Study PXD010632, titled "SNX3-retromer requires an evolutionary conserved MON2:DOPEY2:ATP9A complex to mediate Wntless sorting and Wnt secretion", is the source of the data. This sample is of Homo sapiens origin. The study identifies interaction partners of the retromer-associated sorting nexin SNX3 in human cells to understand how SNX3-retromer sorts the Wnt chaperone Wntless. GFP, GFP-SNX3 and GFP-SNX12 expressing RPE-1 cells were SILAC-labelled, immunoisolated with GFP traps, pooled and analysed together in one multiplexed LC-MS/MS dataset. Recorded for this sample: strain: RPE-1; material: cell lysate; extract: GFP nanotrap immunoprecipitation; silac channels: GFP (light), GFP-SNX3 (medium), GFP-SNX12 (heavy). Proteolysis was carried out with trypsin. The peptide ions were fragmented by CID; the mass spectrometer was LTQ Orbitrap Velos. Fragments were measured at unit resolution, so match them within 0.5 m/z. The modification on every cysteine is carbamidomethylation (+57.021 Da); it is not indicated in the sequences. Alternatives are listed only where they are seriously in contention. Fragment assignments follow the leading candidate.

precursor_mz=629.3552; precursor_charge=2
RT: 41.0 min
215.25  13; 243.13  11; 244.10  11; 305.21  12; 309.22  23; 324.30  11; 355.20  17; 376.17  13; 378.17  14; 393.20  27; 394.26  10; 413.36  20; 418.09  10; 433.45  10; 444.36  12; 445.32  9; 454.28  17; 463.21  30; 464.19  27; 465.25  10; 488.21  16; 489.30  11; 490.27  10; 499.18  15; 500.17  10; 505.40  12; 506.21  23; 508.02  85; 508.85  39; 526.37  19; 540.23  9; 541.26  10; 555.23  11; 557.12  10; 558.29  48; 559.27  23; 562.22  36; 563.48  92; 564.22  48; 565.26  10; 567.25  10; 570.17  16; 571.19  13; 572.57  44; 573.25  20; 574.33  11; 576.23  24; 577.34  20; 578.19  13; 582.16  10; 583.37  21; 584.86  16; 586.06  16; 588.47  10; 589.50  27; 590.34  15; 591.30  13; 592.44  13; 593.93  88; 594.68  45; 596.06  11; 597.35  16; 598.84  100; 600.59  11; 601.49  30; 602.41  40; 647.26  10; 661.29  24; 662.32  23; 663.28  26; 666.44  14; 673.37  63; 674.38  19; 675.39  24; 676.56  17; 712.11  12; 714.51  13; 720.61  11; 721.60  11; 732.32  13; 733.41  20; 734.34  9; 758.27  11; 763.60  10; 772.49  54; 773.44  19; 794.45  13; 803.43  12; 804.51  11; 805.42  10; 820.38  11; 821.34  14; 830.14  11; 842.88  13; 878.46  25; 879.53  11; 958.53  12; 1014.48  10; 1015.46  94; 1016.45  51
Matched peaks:
309.22  y3
558.29  y5
673.37  y6
772.49  y7
958.53  y9
1015.46  y10
243.13  b2
567.25  b6-H2O
559.27  y5 isotope
674.38  y6 isotope
773.44  y7 isotope
1016.45  y10 isotope
Best candidate: LEGGEVDLK(+8.01)GPK(+8.01)
Conf.: very strong, 99%
PTMs: a heavy SILAC label on K9 and a heavy SILAC label on K12; Elemental formula: C42[13C]12H92N10[15N]4O19; Monoisotopic mass: 1256.6947 Da; Precursor mass error: +0.9 ppm; Intensity explained: 19%; Bond coverage: 6 of 11; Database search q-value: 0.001; Source protein: Neuroblast differentiation-associated protein AHNAK (AHNAK, Q09666)